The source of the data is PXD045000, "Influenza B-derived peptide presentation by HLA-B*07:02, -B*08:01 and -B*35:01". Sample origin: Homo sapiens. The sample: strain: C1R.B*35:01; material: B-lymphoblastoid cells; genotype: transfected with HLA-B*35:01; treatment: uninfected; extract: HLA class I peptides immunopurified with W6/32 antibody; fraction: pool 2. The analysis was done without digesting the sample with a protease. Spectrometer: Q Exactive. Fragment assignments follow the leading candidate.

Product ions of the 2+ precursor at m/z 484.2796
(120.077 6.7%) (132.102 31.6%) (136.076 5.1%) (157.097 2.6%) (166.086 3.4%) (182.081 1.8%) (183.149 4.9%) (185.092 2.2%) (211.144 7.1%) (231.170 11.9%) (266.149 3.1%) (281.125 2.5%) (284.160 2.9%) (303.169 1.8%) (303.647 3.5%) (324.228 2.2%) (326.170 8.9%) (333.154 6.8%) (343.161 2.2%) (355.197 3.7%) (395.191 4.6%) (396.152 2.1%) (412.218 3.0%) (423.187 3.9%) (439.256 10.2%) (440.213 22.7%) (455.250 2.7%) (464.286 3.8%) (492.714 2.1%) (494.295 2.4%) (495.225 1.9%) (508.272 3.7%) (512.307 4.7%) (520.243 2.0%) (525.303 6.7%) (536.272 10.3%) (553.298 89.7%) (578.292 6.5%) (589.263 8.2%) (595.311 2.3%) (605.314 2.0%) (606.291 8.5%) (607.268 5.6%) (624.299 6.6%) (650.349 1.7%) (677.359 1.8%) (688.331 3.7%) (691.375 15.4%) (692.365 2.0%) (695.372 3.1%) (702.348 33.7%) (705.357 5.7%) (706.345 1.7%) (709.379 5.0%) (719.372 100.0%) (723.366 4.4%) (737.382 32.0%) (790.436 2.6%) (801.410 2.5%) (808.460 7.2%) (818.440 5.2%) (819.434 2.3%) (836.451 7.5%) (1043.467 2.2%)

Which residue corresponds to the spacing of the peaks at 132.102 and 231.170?
Measured gap 99.068 versus residue mass 99.068: a match to valine (V).

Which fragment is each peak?
132.102 y1; 157.097 int(PS-CO); 183.149 a2; 185.092 int(PS); 211.144 b2; 231.170 y2; 266.149 int(PSV-H2O); 284.160 int(PSV); 324.228 b3; 326.170 int(PLD); 343.161 int(LDN); 439.256 b4; 440.213 int(PLDN); 525.303 a5; 536.272 b5-NH3; 553.298 b5; 624.299 int(PLDNPS); 650.349 b6; 719.372 b7-H2O; 737.382 b7; 808.460 a8; 818.440 b8-H2O; 836.451 b8

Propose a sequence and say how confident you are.
LPLDNPSVL
Reliability: confident, 98%
Not ruled out: none

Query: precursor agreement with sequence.
The theoretical value, m/z 484.2766, yields a relative error of +6.2 ppm.